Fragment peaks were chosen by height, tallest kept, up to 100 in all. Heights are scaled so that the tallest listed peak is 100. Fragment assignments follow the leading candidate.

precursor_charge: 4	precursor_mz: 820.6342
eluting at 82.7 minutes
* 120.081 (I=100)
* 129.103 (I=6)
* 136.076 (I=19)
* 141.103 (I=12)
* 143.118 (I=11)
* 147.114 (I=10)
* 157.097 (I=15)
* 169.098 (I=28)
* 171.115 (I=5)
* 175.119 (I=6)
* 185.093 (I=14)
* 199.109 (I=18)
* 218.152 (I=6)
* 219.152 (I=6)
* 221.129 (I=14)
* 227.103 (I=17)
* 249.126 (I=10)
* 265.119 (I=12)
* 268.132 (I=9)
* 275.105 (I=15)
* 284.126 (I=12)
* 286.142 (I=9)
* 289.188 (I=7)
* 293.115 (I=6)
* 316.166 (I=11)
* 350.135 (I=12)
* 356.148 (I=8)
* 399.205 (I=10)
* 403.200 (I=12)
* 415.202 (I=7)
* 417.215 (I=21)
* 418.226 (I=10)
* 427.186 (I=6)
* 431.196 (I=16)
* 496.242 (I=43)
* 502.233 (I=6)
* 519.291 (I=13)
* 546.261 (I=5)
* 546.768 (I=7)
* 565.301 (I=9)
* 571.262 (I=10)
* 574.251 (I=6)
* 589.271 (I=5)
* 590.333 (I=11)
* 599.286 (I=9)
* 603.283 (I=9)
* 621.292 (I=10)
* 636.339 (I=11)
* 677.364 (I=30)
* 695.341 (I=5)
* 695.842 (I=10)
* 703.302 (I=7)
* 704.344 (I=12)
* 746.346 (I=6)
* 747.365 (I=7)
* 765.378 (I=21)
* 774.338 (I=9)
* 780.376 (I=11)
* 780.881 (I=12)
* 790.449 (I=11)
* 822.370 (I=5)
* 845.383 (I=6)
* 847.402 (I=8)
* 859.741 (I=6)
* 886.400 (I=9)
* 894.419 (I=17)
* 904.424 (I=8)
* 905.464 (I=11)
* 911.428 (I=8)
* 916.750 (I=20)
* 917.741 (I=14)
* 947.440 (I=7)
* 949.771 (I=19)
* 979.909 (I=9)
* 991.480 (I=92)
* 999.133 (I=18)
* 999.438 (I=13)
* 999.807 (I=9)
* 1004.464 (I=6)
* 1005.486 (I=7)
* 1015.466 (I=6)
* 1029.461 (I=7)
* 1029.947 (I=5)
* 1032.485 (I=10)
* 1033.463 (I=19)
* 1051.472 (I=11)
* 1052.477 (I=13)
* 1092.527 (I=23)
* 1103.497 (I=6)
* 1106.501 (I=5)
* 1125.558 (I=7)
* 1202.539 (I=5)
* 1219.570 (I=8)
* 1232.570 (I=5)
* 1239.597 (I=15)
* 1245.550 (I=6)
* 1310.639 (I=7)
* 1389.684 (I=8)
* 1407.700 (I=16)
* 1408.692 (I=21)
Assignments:
y1 175.119
y5 519.291
y6 590.333
y7 677.364
y8 790.449
y9 905.464
y11 1125.558
y15++ 765.378
y27+++ 916.750
y28+++ 949.771
y30+++ 1032.485
b2 185.093
b3 286.142
b7 704.344
b16++ 847.402
b18++ 904.424
b20++ 1004.464
b22++ 1106.501
b24++ 1245.550
b3-H2O 268.132
b4-H2O 415.202
b12-H2O 1239.597
a2 157.097
F immonium 120.081
Y immonium 136.076
Peptide candidates:
1. SPTFVGDLTMAHEGIVGGAEFGYDISAGSISR with a potassium ion in place of a proton (+37.956 Da) (unlocalised): 0.90
Protein: Non-selective voltage-gated ion channel 1 (POR1, P04840)
Protein positions: 133-164
Precursor neutral mass: 3278.508 Da

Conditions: Sample: Saccharomyces cerevisiae. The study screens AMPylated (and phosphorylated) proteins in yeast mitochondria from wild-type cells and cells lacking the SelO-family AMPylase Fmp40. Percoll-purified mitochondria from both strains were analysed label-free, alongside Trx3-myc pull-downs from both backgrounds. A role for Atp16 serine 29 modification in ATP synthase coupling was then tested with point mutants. Sample details: material: mitochondria; genotype: fmp40 deletion; method: Orbitrap Exploris 480, DDA positive mode. The proteins underwent trypsin digestion. Fragmented using HCD.